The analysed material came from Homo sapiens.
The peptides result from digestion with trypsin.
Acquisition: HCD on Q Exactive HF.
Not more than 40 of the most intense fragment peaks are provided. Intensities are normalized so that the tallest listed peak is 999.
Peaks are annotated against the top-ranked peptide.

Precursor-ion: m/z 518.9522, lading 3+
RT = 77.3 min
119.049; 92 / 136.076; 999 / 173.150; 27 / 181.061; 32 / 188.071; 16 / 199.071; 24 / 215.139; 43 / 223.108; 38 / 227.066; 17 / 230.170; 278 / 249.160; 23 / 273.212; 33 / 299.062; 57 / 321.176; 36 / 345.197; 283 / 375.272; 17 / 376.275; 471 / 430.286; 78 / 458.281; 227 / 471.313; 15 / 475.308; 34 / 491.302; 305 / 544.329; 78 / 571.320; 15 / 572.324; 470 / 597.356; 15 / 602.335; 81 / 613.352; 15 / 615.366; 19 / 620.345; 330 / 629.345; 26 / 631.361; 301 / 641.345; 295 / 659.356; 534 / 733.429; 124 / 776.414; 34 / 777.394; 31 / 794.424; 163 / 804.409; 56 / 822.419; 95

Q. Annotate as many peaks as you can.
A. 376.28 = y1, 491.30 = y2, 620.35 = y3, 733.43 = y4, 345.20 = b1, 458.28 = b2, 572.32 = b3, 659.36 = b4, 822.42 = b5, 602.34 = y3-H2O, 641.35 = b4-H2O, 804.41 = b5-H2O, 430.29 = a2, 544.33 = a3, 631.36 = a4, 794.42 = a5, 136.08 = imm(Y), 230.17 = tag ion

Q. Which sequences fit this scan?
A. [TMT6plex]-DLNSYLEDK[TMT6plex] 0.99

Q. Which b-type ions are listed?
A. b1, b2, b3, b4 and b5.

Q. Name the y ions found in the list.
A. y1, y2, y3 and y4.